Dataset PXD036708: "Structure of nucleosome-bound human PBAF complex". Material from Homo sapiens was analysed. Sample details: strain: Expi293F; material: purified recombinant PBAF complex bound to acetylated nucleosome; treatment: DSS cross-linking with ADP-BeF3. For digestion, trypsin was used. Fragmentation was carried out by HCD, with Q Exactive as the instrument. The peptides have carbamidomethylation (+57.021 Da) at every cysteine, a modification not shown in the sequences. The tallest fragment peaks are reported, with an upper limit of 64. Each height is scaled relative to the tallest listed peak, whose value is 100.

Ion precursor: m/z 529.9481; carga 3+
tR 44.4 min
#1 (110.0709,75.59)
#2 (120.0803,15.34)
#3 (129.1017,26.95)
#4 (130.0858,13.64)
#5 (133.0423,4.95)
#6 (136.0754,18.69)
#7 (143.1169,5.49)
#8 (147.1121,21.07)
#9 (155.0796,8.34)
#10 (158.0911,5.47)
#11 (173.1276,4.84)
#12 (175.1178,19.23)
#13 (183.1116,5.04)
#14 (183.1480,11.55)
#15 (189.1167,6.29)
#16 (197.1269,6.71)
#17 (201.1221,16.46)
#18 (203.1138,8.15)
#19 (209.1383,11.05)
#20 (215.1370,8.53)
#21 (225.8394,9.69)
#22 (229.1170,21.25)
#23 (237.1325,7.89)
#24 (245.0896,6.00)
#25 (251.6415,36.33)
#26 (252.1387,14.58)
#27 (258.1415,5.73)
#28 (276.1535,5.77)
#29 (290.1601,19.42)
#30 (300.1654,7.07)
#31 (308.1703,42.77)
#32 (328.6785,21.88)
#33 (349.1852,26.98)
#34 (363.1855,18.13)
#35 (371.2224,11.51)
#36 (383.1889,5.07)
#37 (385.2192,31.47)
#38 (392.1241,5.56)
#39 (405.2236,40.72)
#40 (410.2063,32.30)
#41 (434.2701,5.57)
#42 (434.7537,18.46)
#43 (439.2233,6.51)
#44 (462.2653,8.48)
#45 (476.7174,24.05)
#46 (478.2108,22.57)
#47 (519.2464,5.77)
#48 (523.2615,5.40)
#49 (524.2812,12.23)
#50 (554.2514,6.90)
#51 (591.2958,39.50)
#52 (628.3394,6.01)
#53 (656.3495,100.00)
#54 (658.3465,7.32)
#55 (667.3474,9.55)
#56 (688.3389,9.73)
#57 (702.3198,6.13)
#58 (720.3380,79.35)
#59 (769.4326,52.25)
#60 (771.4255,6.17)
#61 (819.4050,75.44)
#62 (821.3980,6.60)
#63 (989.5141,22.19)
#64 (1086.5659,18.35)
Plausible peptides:
1) HVAPPPGIVEIDSEK (confidence 0.99)
Chemical formula: C71H114N18O23
Precursor mass error: -5.0 ppm
Bonds covered: 13 of 14
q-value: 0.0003
Protein: AT-rich interactive domain-containing protein 2 (ARID2, Q68CP9)
Position in protein: 508-522
Precursor neutral mass: 1586.822 Da
Assignments: 110.07 [imm(H)], 129.10 [y1-H2O], 130.09 [y1-NH3], 147.11 [y1], 155.08 [PG internal], 201.12 [VE-CO internal], 203.11 [b4++], 209.14 [a2], 229.12 [VE internal], 237.13 [b2], 251.64 [b5++], 258.14 [y2-H2O], 276.15 [y2], 290.16 [b3-H2O], 300.17 [b6++], 308.17 [b3], 328.68 [b7++], 349.19 [PPPG internal], 363.19 [y3], 385.22 [b8++], 405.22 [b4], 410.21 [y7++], 434.75 [b9++], 462.27 [PPPGI internal], 478.21 [y4], 591.30 [y5], 656.35 [b7], 667.35 [y13-H2O++], 702.32 [y6-H2O], 720.34 [y6], 769.43 [b8], 819.41 [y7], 989.51 [y9], 1086.57 [y10]